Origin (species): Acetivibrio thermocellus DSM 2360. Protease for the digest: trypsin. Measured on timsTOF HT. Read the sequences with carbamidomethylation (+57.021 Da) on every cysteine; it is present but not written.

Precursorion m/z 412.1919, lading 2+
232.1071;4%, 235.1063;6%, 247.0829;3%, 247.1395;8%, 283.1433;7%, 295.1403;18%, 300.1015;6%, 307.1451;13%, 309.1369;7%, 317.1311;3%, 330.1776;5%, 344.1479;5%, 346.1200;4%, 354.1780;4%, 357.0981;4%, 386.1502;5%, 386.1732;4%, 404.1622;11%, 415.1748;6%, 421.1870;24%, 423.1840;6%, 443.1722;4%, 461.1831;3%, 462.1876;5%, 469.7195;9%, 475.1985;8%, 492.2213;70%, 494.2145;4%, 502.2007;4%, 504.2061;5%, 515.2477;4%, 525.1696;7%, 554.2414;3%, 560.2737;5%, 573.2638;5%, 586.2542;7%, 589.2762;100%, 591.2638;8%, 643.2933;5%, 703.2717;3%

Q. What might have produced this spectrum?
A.
1. YAPANCK (prob. 95%)

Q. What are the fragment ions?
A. 307.15 y(2), 421.19 y(3), 492.22 y(4), 589.28 y(5), 295.14 y(5)²⁺, 235.11 b(2), 404.16 y(3)-NH3, 475.20 y(4)-NH3, 643.29 y(6)-NH3, 346.12 internal-ANC, 354.18 internal-APAN, 443.17 internal-PANC

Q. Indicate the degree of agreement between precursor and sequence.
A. Calculation gives m/z 412.1920, hence an error of -0.2 ppm.

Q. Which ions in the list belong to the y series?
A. y2, y3, y4 and y5.

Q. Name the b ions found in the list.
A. b2.

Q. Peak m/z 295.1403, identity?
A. Ion: y(5)²⁺. m/z: 295.1403. Corresponds to the last 5 residues (PANCK), charge 2+.